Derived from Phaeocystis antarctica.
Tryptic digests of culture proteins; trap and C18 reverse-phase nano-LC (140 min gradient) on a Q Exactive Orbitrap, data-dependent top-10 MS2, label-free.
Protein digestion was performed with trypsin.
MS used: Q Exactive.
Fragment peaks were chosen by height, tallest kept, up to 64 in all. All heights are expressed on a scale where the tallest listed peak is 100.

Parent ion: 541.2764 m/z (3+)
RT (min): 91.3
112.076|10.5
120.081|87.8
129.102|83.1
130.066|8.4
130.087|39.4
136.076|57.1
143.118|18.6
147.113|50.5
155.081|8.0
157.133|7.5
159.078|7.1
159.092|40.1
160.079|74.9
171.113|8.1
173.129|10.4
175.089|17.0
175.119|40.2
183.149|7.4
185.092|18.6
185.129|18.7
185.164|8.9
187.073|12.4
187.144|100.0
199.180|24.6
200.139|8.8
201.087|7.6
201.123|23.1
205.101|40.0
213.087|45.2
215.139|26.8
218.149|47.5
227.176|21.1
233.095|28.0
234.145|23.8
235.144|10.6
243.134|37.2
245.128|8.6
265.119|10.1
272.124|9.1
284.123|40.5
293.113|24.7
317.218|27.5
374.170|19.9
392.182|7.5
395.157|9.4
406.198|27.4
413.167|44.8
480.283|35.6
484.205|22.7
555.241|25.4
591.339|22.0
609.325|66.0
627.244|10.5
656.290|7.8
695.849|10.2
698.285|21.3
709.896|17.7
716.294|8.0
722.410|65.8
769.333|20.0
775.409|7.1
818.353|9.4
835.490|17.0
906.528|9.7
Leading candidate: MTPDAEAALLEYVAK
Probability: 99%
Modified residues: none
Elemental formula: C72H116N16O24S
Precursor mass error: +0.3 ppm
Intensity explained: 50%
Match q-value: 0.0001
Organism: Phaeocystis antarctica
Order not shown by the fragments: M1-T2, P3-A7
Assignments: 129.102 is y1-18 | 609.325 is y5 | 722.410 is y6 | 136.076 is imm Y | 147.113 is y1 | 218.149 is y2 | 413.167 is internal-PDAE | 284.123 is internal-PDA | 205.101 is a2 | 130.087 is y1-17 | 480.283 is y4 | 233.095 is b2 | 317.218 is y3 | 406.198 is internal-LEY | 555.241 is internal-PDAEAA | 201.123 is y2-17 | 484.205 is internal-PDAEA | 698.285 is b7-18 | 374.170 is internal-EYV-18 | 835.490 is y7 | 627.244 is b6-18 | 906.528 is y8 | 272.124 is internal-AEA | 200.139 is y2-18 | 716.294 is b7 | 392.182 is internal-EYV